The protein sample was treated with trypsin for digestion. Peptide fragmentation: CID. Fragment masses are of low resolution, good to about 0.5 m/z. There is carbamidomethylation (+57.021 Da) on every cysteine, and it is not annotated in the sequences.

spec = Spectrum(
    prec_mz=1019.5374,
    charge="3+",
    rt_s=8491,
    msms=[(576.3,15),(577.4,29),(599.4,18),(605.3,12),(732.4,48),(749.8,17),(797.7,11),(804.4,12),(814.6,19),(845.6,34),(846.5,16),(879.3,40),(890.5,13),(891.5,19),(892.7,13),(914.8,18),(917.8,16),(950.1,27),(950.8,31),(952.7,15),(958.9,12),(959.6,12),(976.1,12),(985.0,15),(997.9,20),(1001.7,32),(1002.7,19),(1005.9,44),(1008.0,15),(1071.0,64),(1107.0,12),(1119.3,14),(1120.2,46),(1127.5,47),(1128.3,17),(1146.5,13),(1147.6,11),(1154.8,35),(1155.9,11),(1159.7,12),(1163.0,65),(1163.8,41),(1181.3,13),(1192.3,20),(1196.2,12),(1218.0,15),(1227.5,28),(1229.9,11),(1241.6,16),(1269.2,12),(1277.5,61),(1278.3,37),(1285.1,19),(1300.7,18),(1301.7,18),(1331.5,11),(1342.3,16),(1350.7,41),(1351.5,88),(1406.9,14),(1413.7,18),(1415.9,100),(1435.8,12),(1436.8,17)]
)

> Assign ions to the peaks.
y6 (576.3), y8 (732.4), y9 (845.6), y12 (1154.8), y16^2 (814.6), y17^2 (879.3), y18^2 (914.8), y19^2 (950.1), y21^2 (1071.0), y22^2 (1127.5), y25^2 (1277.5), y26^2 (1350.7), b5 (605.3), b7 (804.4), b11 (1229.9), b12 (1300.7), b20^2 (1107.0), b24^2 (1285.1), b27^2 (1413.7), y23^2 or b21^2 (1163.0), y13 or b23^2 (1241.6), y9 isotope (846.5), y12 isotope (1155.9), b12 isotope (1301.7)

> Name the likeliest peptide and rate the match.
NLEFTQAILQAAEEEKSPVILGVSEGAGR, 99%

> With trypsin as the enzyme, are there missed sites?
1 missed: after K16.

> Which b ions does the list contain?
b5, b7, b11, b12, b20, b24 and b27.

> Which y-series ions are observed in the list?
y6, y8, y9, y12, y16, y17, y18, y19, y21, y22, y25 and y26.

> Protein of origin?
Probable fructose-bisphosphate aldolase (fbaA, P13243), residues 27 to 55.